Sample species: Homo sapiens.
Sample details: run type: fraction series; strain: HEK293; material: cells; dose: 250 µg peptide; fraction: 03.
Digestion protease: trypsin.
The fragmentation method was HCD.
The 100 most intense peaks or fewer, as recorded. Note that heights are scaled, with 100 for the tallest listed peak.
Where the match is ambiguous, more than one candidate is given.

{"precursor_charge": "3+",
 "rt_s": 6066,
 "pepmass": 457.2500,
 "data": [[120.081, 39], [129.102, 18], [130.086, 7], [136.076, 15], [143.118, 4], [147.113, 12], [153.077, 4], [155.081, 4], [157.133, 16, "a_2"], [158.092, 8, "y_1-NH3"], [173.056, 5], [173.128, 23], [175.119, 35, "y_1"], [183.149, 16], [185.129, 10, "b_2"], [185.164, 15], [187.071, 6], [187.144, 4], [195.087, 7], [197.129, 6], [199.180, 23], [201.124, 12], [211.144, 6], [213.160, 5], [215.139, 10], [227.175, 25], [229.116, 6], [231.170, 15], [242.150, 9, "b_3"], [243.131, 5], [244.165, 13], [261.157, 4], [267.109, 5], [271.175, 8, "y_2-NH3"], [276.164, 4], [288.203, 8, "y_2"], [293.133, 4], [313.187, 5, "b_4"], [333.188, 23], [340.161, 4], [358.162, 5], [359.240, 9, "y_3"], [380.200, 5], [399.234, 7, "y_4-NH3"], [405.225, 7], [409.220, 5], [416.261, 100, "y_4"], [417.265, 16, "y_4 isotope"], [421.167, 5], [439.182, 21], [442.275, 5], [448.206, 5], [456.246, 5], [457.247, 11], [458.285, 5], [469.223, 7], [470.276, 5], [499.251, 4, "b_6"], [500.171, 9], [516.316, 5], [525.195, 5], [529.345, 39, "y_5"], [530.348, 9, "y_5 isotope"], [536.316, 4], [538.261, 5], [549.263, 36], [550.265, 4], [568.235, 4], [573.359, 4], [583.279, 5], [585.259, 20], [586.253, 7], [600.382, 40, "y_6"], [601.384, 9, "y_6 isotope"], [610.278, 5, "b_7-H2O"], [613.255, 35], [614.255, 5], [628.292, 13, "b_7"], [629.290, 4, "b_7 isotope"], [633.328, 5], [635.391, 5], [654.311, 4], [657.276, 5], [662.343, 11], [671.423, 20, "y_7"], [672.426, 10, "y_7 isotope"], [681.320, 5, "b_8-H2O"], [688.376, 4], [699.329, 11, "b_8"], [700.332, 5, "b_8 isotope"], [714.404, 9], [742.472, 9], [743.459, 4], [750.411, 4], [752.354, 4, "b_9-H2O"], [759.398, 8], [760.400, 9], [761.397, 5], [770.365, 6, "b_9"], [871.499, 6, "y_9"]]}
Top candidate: LAGAGEEAAAIGALR
Conf.: 99%
Lower-ranked matches: none
Formula: C58H100N18O20 | Monoisotopic mass: 1368.7361 Da | Precursor mass error: -5.8 ppm | Cleavages seen: 12 of 14 | Observed mass: 1368.728 Da | Order not shown by the fragments: L1-A2, G5-E6